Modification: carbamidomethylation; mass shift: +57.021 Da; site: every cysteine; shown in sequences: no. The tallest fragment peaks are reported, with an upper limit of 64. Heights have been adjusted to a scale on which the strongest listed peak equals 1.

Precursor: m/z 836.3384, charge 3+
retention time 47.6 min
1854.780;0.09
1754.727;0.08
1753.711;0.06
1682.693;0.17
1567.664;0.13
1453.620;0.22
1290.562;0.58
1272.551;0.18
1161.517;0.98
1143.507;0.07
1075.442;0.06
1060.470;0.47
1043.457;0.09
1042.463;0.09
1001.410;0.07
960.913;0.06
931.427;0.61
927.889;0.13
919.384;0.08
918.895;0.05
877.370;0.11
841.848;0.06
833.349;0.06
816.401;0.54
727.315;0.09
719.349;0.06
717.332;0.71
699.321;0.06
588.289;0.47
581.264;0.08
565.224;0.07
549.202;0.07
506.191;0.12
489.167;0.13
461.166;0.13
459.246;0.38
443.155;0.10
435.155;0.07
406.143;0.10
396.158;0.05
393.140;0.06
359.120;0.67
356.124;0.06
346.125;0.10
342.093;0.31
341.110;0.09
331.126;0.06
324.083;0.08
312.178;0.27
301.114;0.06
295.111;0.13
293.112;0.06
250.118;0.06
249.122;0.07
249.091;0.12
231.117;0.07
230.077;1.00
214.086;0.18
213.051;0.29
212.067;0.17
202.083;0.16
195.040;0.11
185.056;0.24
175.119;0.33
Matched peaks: 230.077 -> b2, 1161.517 -> y9, 717.332 -> y5, 359.120 -> b3, 931.427 -> y7, 1290.562 -> y10, 816.401 -> y6, 588.289 -> y4, 1060.470 -> y8, 459.246 -> y3, 175.119 -> y1, 342.093 -> b3-NH3, 213.051 -> b2-NH3, 312.178 -> y2, 1453.620 -> y11, 1272.551 -> y10-H2O, 1682.693 -> y13, 212.067 -> b2-H2O, 202.083 -> a2, 489.167 -> b4-NH3, 927.889 -> y15 2+, 295.111 -> int. FM(ox), 1567.664 -> y12, 249.091 -> int. M(ox)T, 506.191 -> b4, 877.370 -> y14 2+, 346.125 -> int. TED, 1043.457 -> y8-H2O iso1, 727.315 -> y11 2+, 1854.780 -> y15, 341.110 -> b3-H2O, 1042.463 -> y8-H2O, 919.384 -> y15-NH3 2+, 581.264 -> y9 2+, 1143.507 -> y9-H2O, 435.155 -> int. M(ox)TAD, 1001.410 -> y16 2+, 699.321 -> y5-H2O, 331.126 -> a3, 393.140 -> int. DNY, 301.114 -> int. ADN, 841.848 -> y13 2+, 293.112 -> int. YE, 918.895 -> y15-H2O 2+, 396.158 -> int. FM(ox)T
Assignment: DNEFM(ox)TADNYETEDVEEFHR
ID confidence: 0.99
Other contenders: none close
Mass error: +2.7 ppm; Bond coverage: 18 of 19; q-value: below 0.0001; Precursor neutral mass: 2505.993 Da

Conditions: Digestion: trypsin. Fragmentation used: HCD.